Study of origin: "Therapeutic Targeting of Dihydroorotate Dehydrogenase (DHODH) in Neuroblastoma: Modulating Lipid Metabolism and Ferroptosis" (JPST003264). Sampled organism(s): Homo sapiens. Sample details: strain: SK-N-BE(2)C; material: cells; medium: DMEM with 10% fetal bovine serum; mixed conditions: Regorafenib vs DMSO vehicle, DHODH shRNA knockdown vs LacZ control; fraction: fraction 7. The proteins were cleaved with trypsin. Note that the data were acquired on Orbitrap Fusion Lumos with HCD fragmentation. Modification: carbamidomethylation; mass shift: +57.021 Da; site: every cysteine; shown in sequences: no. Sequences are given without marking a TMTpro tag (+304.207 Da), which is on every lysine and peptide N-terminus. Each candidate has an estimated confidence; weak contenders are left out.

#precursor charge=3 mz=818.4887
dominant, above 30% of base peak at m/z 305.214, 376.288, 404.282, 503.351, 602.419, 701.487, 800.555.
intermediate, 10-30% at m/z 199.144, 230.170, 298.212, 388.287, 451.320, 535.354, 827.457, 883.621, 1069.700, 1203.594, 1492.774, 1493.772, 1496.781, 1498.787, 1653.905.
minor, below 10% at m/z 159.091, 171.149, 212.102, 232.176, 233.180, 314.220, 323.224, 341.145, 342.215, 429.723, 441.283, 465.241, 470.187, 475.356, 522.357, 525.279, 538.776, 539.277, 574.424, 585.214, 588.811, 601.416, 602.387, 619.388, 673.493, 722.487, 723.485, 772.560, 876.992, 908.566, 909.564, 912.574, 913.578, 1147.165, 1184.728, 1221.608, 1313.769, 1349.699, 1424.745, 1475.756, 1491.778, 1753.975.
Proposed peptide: VVVVVPNEEDWKK (confidence 0.99)
Modifications: only the fixed ones
Elemental formula: C95[13C]21H188N20[15N]6O30
Error: -2.8 ppm
Cleavages seen: 10 of 12
Source protein: Heterogeneous nuclear ribonucleoprotein U-like protein 2 (HNRNPUL2, Q1KMD3)
Position in protein: 559-571
Measured neutral mass: 2452.444 Da
Residues the ladder does not order: P6-E8
Annotated peaks: 159.091 W immonium; 171.149 int. VV-CO; 199.144 int. VV; 212.102 int. PN; 298.212 int. VVV; 305.214 tag ion; 341.145 int. PNE; 376.288 a1; 404.282 b1; 451.320 y1; 470.187 int. PNEE; 475.356 a2; 503.351 b2; 535.354 y3++; 574.424 a3; 585.214 int. PNEED; 602.419 b3; 619.388 int. WK; 673.493 a4; 701.487 b4; 772.560 a5; 800.555 b5; 827.457 y8++; 876.992 y9++; 883.621 y2; 1069.700 y3; 1184.728 y4; 1313.769 y5; 1653.905 y8